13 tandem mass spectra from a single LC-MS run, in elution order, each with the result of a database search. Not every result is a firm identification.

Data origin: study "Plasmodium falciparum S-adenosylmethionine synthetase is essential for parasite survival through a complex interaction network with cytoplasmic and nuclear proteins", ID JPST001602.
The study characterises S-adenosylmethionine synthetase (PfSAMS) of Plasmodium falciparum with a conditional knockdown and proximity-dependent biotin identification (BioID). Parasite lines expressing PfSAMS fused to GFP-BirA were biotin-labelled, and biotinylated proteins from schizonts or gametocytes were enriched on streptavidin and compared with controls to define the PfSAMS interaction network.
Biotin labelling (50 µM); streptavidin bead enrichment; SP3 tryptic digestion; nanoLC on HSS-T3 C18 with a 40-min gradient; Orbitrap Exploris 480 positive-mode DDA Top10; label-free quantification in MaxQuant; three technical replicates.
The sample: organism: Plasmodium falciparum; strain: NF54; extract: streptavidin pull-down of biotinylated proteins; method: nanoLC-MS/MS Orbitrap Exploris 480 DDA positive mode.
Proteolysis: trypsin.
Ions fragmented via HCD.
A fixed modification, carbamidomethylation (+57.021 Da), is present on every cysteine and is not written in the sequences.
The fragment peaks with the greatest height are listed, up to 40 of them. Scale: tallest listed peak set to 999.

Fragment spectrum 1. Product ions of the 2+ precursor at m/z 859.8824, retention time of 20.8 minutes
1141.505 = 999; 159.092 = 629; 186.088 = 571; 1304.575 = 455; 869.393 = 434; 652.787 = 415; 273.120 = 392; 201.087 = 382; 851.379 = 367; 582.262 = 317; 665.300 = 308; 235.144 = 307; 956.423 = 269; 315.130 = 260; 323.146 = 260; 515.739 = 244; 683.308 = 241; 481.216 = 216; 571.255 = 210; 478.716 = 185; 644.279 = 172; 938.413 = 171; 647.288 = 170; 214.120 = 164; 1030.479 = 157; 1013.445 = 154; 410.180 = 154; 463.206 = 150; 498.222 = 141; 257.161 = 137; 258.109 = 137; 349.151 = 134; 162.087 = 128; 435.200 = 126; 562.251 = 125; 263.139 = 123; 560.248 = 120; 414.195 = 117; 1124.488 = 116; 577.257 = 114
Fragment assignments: none made
Proposed peptides: unidentified
Neutral mass: 1717.750 Da

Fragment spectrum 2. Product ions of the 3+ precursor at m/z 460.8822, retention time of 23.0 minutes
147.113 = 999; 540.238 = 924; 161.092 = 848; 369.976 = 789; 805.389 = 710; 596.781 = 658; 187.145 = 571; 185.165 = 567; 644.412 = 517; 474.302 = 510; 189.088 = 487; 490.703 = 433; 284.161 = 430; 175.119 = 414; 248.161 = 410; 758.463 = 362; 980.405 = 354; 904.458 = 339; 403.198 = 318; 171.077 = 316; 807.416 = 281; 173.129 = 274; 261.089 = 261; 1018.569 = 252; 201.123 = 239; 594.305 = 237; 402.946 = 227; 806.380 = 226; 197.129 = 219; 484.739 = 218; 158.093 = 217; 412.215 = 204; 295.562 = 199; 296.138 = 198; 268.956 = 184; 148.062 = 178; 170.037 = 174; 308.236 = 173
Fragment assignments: none made
Proposed peptides: no reliable match
Neutral mass: 1379.625 Da

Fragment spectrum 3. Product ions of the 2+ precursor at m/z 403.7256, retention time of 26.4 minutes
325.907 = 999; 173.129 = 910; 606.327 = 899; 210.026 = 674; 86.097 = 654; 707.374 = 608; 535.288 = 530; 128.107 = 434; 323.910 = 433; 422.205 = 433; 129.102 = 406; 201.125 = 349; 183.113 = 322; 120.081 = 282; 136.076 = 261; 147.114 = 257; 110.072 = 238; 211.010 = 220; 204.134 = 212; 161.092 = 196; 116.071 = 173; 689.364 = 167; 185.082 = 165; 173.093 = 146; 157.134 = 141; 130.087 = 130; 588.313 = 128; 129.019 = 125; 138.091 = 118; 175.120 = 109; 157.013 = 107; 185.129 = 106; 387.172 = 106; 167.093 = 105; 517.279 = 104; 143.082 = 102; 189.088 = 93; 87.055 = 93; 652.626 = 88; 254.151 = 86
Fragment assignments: none made
Proposed peptides: unidentified
Neutral mass: 805.437 Da

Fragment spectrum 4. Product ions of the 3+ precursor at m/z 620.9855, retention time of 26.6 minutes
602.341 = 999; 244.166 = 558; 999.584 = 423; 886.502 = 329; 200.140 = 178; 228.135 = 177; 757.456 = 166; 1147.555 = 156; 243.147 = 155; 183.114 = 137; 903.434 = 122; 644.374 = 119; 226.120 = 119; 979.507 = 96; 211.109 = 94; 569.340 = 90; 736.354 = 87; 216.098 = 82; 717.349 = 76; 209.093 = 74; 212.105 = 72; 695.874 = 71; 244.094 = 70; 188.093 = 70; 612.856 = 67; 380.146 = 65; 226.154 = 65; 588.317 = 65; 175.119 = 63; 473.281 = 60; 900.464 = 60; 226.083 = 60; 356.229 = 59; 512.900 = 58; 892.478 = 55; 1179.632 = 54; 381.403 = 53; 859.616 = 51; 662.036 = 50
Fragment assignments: {"200.140": "a2", "211.109": "b2-NH3", "226.154": "y2-H2O", "228.135": "b2", "244.166": "y2", "380.146": "internal SEY", "695.874": "y12^2", "892.478": "y7", "979.507": "y8", "1179.632": "y10"}
Proposed peptides:
  LNENPNSISEYIKDPK | 0.90
Share of listed intensity explained: 26%; Neutral mass: 1859.935 Da; Order not fixed by the main ion series: L1-N2, E3-N4, P5-N6, S7-I8, E10-D14, P15-K16
Another precursor seems to contribute: NKLEILEQVR/2 at m/z 621.37, with y1 175.119, b2 243.147, b3 356.229, y5 644.374, y6 757.456, y7 886.502, y8 999.584

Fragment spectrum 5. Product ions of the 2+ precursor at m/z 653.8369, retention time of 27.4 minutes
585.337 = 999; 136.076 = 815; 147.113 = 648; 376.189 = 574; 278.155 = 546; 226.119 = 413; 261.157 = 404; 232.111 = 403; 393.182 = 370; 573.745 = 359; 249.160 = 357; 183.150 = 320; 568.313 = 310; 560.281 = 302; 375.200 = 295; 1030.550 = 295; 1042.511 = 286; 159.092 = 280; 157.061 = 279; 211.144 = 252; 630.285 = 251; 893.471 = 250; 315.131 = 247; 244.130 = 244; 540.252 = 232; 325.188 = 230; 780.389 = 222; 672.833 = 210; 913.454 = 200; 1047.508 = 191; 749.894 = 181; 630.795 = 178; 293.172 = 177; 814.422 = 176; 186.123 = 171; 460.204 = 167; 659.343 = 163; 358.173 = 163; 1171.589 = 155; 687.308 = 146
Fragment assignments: {"136.076": "imm(Y)", "147.113": "y1", "186.123": "y2-H2O", "315.131": "b3", "780.389": "y7", "893.471": "y8"}
Proposed peptides:
  AENVLGYELNGK | 0.55
Neutral mass: 1305.659 Da

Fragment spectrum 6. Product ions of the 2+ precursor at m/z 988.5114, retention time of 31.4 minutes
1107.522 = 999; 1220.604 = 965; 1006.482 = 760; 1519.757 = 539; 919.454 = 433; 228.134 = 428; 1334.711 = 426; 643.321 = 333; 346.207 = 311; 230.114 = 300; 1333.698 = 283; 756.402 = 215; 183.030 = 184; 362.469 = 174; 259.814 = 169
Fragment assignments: {"643.321": "b6", "756.402": "b7", "1519.757": "y13"}
Proposed peptides:
  VEEVVSLMNEDEKTVVR | 0.60
Neutral mass: 1975.008 Da

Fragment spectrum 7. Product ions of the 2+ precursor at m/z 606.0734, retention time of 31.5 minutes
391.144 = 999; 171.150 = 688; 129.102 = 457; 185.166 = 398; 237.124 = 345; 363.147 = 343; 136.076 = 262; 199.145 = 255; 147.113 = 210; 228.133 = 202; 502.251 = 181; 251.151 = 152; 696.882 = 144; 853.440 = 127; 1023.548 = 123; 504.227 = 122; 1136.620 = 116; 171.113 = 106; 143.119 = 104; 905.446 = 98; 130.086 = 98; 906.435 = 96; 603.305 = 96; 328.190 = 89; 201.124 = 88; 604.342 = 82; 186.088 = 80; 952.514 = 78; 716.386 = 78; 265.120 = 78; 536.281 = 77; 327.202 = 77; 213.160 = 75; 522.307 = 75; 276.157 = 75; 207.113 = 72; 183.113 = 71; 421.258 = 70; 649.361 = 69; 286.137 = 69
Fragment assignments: none made
Proposed peptides: no peptide assigned
Neutral mass: 1210.132 Da

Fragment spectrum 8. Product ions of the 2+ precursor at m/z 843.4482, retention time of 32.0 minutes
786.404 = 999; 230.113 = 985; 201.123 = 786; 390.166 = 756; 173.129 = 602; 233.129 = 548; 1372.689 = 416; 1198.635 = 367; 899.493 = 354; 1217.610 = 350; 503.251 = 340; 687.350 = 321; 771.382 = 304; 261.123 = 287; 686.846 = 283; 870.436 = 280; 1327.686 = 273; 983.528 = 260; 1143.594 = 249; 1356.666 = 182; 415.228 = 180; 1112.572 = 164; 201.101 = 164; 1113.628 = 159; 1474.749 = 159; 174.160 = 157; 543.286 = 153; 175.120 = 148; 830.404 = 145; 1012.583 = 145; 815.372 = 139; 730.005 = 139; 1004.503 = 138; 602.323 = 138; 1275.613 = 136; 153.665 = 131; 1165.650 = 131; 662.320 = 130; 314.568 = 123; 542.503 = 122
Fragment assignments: none made
Proposed peptides: unknown
Neutral mass: 1684.882 Da

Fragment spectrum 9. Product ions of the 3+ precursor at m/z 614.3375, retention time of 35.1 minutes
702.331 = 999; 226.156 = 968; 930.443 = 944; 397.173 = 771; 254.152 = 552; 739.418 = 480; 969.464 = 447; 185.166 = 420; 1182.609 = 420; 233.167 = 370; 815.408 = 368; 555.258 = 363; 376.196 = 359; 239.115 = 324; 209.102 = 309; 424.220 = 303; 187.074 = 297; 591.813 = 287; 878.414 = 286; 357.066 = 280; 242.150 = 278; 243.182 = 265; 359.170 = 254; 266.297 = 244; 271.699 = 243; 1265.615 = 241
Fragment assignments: none made
Proposed peptides: no confident match
Neutral mass: 1839.991 Da
Part of the spectrum fits: EGIDLFMNYK/2 at m/z 615.30, with y3 424.220, y4 555.258, y5 702.331, y6 815.408, y7 930.443

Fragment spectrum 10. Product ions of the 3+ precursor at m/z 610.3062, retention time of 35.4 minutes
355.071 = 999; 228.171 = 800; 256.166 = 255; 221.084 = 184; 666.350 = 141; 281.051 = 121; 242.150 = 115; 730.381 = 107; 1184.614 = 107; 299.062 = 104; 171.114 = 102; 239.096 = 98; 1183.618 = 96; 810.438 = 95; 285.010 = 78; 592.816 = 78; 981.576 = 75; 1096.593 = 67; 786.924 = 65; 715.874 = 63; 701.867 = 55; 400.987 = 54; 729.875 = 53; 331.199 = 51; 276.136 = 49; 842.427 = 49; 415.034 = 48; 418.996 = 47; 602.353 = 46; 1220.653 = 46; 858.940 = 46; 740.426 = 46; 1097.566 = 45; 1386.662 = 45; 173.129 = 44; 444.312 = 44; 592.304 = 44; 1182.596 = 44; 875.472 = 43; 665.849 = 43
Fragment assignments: none made
Proposed peptides: no peptide assigned
Neutral mass: 1827.897 Da

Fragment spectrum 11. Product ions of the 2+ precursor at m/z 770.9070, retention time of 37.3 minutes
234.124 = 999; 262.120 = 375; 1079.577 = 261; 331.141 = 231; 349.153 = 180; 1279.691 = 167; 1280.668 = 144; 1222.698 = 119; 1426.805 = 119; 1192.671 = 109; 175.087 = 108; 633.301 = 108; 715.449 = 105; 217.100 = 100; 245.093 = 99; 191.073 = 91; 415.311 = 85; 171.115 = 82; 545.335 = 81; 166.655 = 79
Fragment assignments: {"234.124": "a2", "245.093": "b2-NH3", "262.120": "b2", "331.141": "b3-H2O", "349.153": "b3", "1079.577": "y9", "1192.671": "y10", "1279.691": "y11"}
Proposed peptides:
  NFSLSNYNLDLIK | 0.90
Share of listed intensity explained: 66%; Neutral mass: 1539.799 Da; Order not fixed by the main ion series: N1-F2, S5-K13

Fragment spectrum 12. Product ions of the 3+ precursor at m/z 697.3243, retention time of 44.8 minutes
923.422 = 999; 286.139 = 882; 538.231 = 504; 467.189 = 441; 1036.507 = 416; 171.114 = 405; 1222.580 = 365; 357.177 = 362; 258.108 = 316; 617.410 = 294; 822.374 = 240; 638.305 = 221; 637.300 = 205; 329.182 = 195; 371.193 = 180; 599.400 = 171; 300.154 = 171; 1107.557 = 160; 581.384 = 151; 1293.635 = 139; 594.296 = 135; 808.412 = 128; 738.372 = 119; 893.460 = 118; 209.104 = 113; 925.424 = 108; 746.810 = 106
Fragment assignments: none made
Proposed peptides: none found
Neutral mass: 2088.951 Da

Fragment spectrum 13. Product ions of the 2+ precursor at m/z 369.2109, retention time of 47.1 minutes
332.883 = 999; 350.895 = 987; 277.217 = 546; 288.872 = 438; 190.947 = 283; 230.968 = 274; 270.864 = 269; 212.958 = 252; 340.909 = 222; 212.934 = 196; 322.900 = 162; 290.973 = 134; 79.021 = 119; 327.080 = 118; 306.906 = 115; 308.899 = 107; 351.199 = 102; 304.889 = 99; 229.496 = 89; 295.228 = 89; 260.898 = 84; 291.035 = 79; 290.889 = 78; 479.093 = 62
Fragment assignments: none made
Proposed peptides: none found
Neutral mass: 736.407 Da